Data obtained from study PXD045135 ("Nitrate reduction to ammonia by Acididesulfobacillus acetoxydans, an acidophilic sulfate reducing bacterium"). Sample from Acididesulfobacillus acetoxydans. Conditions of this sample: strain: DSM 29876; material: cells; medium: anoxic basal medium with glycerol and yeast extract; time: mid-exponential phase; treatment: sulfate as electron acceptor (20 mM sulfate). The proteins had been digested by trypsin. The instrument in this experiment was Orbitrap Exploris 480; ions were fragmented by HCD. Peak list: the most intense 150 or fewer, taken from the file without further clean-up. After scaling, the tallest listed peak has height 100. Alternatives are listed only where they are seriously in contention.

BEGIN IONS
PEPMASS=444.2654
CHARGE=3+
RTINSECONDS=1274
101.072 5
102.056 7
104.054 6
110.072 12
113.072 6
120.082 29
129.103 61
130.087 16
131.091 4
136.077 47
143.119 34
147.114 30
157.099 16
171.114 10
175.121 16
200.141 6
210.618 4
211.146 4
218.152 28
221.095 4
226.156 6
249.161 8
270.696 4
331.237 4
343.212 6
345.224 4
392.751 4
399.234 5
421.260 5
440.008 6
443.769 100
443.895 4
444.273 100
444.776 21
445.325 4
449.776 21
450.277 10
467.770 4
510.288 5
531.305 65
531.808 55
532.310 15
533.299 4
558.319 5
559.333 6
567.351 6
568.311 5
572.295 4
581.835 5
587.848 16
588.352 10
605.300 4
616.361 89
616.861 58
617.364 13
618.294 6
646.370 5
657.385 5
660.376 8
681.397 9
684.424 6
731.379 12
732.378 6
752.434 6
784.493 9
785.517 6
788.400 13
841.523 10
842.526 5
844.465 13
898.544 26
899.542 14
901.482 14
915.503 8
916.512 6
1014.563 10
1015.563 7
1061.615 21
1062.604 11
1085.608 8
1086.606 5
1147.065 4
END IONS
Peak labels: {"147.11": "y(1)", "218.15": "y(2)", "331.24": "y(3)", "784.49": "y(7)", "392.75": "y(7)^2+", "841.52": "y(8)", "421.26": "y(8)^2+", "898.54": "y(9)", "449.78": "y(9)^2+", "1061.62": "y(10)", "531.31": "y(10)^2+", "587.85": "y(11)^2+", "616.36": "y(12)^2+", "157.10": "b(2)", "130.09": "y(1)-17", "200.14": "y(2)-18", "129.10": "a(2)", "143.12": "int. GI-28", "171.11": "int. GI", "221.10": "int. YG", "226.16": "int. PK", "567.35": "int. PKDIL", "136.08": "imm Y", "131.09": "y(1)-17 13C", "450.28": "y(9)^2+ 13C", "531.81": "y(10)^2+ 13C", "532.31": "y(10)^2+ 13C2", "588.35": "y(11)^2+ 13C", "616.86": "y(12)^2+ 13C", "617.36": "y(12)^2+ 13C2", "842.53": "y(8) 13C", "899.54": "y(9) 13C"}
Proposed peptides: {"VGIYGGPKDILAK": "99%"}
Modifications: none | Theoretical neutral mass: 1329.7656 Da | Precursor error: +6.6 ppm | Share of listed intensity explained: 56% | Protein: Elongator protein 3/MiaB/NifB (DEACI_1031, A0A8S0W266) | Measured neutral mass: 1329.774 Da